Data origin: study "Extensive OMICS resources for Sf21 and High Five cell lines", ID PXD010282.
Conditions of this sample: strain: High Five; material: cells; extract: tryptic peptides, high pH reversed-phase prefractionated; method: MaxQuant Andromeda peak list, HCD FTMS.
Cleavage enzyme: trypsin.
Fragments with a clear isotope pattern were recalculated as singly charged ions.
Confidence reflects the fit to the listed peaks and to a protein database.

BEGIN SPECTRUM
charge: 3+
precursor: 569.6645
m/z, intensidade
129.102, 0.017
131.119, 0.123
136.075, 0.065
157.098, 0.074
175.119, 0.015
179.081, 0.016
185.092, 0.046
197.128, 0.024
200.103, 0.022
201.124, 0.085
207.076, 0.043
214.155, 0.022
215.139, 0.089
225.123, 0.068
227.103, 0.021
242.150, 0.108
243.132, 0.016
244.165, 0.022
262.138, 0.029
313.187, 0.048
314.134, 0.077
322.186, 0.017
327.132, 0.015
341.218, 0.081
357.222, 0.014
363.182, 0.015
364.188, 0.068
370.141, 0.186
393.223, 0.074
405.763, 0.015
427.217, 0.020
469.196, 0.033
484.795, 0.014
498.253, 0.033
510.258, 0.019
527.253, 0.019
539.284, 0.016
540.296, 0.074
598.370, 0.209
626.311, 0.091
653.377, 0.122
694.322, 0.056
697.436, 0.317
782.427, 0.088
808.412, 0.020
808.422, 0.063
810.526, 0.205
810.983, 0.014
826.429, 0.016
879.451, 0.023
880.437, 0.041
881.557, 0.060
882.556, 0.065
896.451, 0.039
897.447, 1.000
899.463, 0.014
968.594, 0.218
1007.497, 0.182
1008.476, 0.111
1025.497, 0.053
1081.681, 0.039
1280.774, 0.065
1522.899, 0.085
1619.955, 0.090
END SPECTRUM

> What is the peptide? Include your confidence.
SPELAQISALVTRPPK
Confidence in the match: 99%

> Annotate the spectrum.
* 129.102 = y1-H2O
* 157.098 = a2
* 185.092 = b2
* 244.165 = y2
* 313.187 = internal LAQ
* 314.134 = b3
* 341.218 = y3
* 357.222 = internal VTR
* 405.763 = y7²⁺
* 427.217 = b4
* 484.795 = y9²⁺
* 498.253 = b5
* 539.284 = internal PELAQ
* 598.370 = y5
* 626.311 = b6
* 697.436 = y6
* 808.422 = b8-H2O
* 810.526 = y7
* 826.429 = b8
* 879.451 = b9-H2O
* 880.437 = b9-NH3
* 881.557 = y8
* 882.556 = y8 iso1
* 968.594 = y9
* 1081.681 = y10
* 1280.774 = y12
* 1522.899 = y14
* 1619.955 = y15